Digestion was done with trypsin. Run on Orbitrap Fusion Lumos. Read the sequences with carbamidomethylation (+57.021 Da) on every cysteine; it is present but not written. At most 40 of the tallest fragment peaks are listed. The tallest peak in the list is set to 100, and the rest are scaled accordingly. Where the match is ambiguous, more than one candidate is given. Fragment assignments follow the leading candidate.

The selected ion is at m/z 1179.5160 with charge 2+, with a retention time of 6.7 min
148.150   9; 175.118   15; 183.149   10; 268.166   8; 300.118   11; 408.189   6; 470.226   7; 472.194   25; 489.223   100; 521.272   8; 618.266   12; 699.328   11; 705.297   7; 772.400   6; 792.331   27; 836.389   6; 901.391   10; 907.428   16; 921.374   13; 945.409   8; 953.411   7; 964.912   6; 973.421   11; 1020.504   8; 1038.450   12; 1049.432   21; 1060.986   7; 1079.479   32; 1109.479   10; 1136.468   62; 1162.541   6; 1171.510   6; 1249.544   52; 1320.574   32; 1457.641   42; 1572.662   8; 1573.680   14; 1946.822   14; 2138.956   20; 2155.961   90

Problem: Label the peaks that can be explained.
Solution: 175.12 is y1; 489.22 is y4; 618.27 is y5; 705.30 is y6; 792.33 is y7; 921.37 is y8; 1049.43 is y9; 1136.47 is y10; 1249.54 is y11; 1320.57 is y12; 1457.64 is y13; 1572.66 is y14; 973.42 is y18++; 2155.96 is y20; 300.12 is b3; 470.23 is b5; 901.39 is b9; 1038.45 is b10; 1109.48 is b11; 472.19 is y4-NH3; 964.91 is y18-NH3++; 2138.96 is y20-NH3; 268.17 is internal PLG

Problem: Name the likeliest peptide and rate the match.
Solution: SDPLGSTQDHALSQESSEPGCR
Conf.: very strong

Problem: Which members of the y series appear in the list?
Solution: y1, y4, y5, y6, y7, y8, y9, y10, y11, y12, y13, y14, y18 and y20.

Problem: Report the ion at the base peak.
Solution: m/z: 489.223 | Ion: y4 | Description: the last 4 residues (PGCR), charge 1+

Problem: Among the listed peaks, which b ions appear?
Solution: b3, b5, b9, b10 and b11.

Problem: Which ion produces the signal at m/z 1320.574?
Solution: For m/z 1320.574, the assignment is y12: the last 12 residues (ALSQESSEPGCR), charge 1+.